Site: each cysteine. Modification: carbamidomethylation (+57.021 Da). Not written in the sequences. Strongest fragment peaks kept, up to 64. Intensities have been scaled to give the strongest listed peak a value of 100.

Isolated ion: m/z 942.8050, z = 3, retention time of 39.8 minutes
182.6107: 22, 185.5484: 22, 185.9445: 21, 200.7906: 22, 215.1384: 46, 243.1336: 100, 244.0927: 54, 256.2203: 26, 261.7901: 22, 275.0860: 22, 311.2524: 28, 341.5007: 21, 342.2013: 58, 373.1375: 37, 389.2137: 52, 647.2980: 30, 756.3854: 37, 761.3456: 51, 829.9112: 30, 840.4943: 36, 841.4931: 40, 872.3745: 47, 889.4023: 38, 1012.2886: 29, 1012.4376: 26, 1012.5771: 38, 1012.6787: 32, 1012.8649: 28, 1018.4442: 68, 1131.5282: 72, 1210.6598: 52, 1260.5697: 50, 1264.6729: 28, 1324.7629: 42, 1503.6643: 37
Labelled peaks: 389.2137 is y3+ +NQK; 647.2980 is y5+ +EE; 761.3456 is y6+ +N; 889.4023 is y7+ +Q; 1018.4442 is y8+ +E; 1131.5282 is y9+ +L; 1260.5697 is y10+ +E; 1503.6643 is y12+ +NE; 243.1336 is b2+ +LE; 342.2013 is b3+ +V; 1210.6598 is b10+; 872.3745 is y7-NH3+; 215.1384 is a2+; 244.0927 is int NE; 373.1375 is int NEE
Best match: LEVIKEQQELINEELEQNEENQK
Confidence in the match: near certain, 99%
Runners-up: none in contention
Modified residues: none | Calculated mass: 2825.3931 Da | Matched intensity: 58% | Residues whose order the peaks leave open: L1-E2, I4-L10, N12-E13, N21-K23

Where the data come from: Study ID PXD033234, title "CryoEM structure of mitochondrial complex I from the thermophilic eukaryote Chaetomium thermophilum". Organism: Thermochaetoides thermophila. Sample details: material: purified mitochondrial complex I. Protein digestion was performed with trypsin. Acquisition details: instrument Orbitrap Fusion Lumos, fragmentation HCD.